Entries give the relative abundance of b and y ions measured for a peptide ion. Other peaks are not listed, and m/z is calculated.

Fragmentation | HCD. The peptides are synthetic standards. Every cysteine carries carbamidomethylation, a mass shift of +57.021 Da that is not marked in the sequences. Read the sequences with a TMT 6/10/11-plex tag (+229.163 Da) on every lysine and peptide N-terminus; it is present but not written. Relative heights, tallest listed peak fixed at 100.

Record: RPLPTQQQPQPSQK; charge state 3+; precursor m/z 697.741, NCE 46
376.276(100.00) = y1
591.366(91.02) = y3
525.817(77.00) = b7++
461.787(68.99) = b6++
386.271(64.99) = b1
504.334(58.01) = y2
922.567(45.00) = b6
589.846(33.01) = b8++
1050.626(29.00) = b7
794.509(26.00) = b5
913.530(25.00) = y6
596.408(24.00) = b3
397.758(20.00) = b5++
347.234(13.00) = b4++
298.708(12.00) = b3++
1178.684(10.00) = b8
344.713(8.00) = y4++
483.324(8.00) = b2
638.372(7.00) = b9++
816.478(7.00) = y5
193.639(3.00) = b1++
242.166(2.00) = b2++
693.461(2.00) = b4
1275.737(2.00) = b9
296.187(1.00) = y3++
457.269(1.00) = y6++
585.327(1.00) = y8++
1403.796(1.00) = b10

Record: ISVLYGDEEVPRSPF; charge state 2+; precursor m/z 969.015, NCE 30
343.254(100.00) = b1
960.479(91.99) = y8
642.439(74.02) = b4
529.355(70.02) = b3
603.325(68.99) = y5
977.551(60.01) = b7
430.286(56.98) = b2
794.433(46.00) = b12++
702.393(39.99) = y6
805.502(32.01) = b5
837.949(31.01) = b13++
1235.636(28.00) = b9
1334.704(27.00) = b10
1295.590(26.00) = y11
1132.527(25.00) = y10
263.139(21.00) = y2
831.436(20.00) = y7
1408.674(20.00) = y12
1594.775(18.01) = y14
1106.593(13.00) = b8
350.171(12.00) = y3
862.524(8.00) = b6
886.475(7.00) = b14++
1507.743(6.00) = y13
1075.505(5.00) = y9
506.272(3.00) = y4

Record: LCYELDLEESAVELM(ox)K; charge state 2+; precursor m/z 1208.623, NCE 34
1023.502(100.00) = b6
795.391(71.00) = b4
343.254(60.01) = b1
376.276(58.98) = y1
503.285(42.99) = b2
908.475(35.01) = b5
636.395(27.00) = y3
666.348(26.00) = b3
1136.586(26.00) = b7
765.438(25.00) = y4
1265.629(24.00) = b8
523.311(21.00) = y2
1394.671(18.01) = b9
864.506(13.00) = y5
1022.575(12.00) = y7
1393.745(11.00) = y10
935.543(9.00) = y6
1151.618(9.00) = y8
1280.661(7.00) = y9
1552.740(7.00) = b11
1481.703(6.00) = b10
1651.809(6.00) = b12
1508.771(5.00) = y11
1780.851(4.00) = b13
1621.856(3.00) = y12

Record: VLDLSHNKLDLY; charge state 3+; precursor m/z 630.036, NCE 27
557.350(100.00) = b3
757.466(87.49) = b5
666.380(74.98) = y9++
994.577(74.98) = y6
566.322(68.73) = y7++
447.766(43.75) = b6++
504.787(43.75) = b7++
880.534(37.49) = y5
670.434(25.00) = b4
683.416(25.00) = b8++
797.472(25.00) = b10++
609.838(18.75) = y8++
854.014(12.50) = b11++
1131.636(12.50) = y7
182.081(6.25) = y1
295.165(6.25) = y2
739.958(6.25) = b9++
780.435(6.25) = y11++
894.525(6.25) = b6

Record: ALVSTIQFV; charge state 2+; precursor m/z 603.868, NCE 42
701.440(100.00) = b5
513.360(77.98) = b3
414.291(75.98) = b2
600.392(60.01) = b4
301.207(34.01) = b1
265.155(24.00) = y2
814.524(12.00) = b6
118.086(10.00) = y1
942.582(9.00) = b7

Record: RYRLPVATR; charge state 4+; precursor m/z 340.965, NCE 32
347.204(100.00) = y3
175.119(34.01) = y1
543.325(29.00) = y5
446.272(27.00) = y4
276.167(23.00) = y2
235.817(18.01) = b3+++
353.222(13.00) = b3++
305.862(12.00) = b5+++
488.290(8.00) = y8++
338.885(6.00) = b6+++
507.824(6.00) = b6++
193.639(5.00) = b1++
458.290(5.00) = b5++
272.166(4.00) = y5++
273.511(4.00) = b4+++
656.409(4.00) = y6
362.564(3.00) = b7+++
549.335(3.00) = b2
396.247(2.00) = b8+++
406.759(2.00) = y7++
275.171(1.00) = b2++
386.271(1.00) = b1

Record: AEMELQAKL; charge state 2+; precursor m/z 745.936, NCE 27
680.389(100.00) = b8++
690.333(32.01) = b4
430.250(31.01) = b2
801.540(25.00) = y5
301.207(23.00) = b1
688.456(23.00) = y4
560.397(20.00) = y3
489.360(18.99) = y2
803.417(18.99) = b5
1061.623(18.01) = y7
561.290(14.00) = b3
1190.665(14.00) = y8
931.476(13.00) = b6
1002.513(12.00) = b7
930.582(11.00) = y6

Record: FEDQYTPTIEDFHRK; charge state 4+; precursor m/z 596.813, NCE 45
621.308(100.00) = b3
749.367(58.98) = b4
408.756(26.00) = y4++
686.383(26.00) = y9++
376.276(24.00) = y1
506.281(24.00) = b2
377.239(18.99) = b1
637.856(18.01) = y8++
587.333(12.00) = y7++
466.269(8.00) = y5++
912.430(8.00) = b5
530.790(7.00) = y6++
1060.574(5.00) = y6
335.222(3.00) = y3++
931.531(3.00) = y5
1173.658(3.00) = y7
532.377(2.00) = y2
669.436(2.00) = y3
736.907(2.00) = y10++
1274.705(2.00) = y8

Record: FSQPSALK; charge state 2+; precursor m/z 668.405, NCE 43
376.276(100.00) = y1
377.239(83.98) = b1
464.271(81.01) = b2
744.482(70.02) = y5
592.329(58.98) = b3
489.360(36.01) = y2
560.397(25.00) = y3
647.429(18.01) = y4
776.414(14.00) = b5
847.451(13.00) = b6
959.572(7.00) = y7
960.535(7.00) = b7
689.382(2.00) = b4
872.540(2.00) = y6

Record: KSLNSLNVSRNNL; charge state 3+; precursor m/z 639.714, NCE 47
451.297(100.00) = b4++
494.813(98.00) = b5++
337.734(54.98) = b2++
608.377(54.98) = b7++
394.276(39.99) = b3++
294.218(33.01) = b1++
551.355(31.01) = b6++
816.432(21.00) = y7
587.428(16.00) = b1
603.321(14.00) = y5
674.460(9.00) = b2
702.389(8.00) = y6
901.587(8.00) = b4
132.102(6.00) = y1
701.427(6.00) = b9++
516.289(5.00) = y4
929.516(5.00) = y8
1016.548(5.00) = y9
1130.591(4.00) = y10
657.911(3.00) = b8++
988.619(3.00) = b5
1215.746(3.00) = b7
1330.707(3.00) = y12
360.188(2.00) = y3
1243.675(2.00) = y11

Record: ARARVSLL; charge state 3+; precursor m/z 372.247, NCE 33
132.102(100.00) = y1
229.158(27.59) = b2++
435.777(27.59) = b6++
457.308(27.59) = b2
342.727(17.24) = b4++
492.319(13.79) = b7++
245.186(10.35) = y2
658.425(10.35) = y6
392.261(6.90) = b5++
301.207(3.45) = b1
528.346(3.45) = b3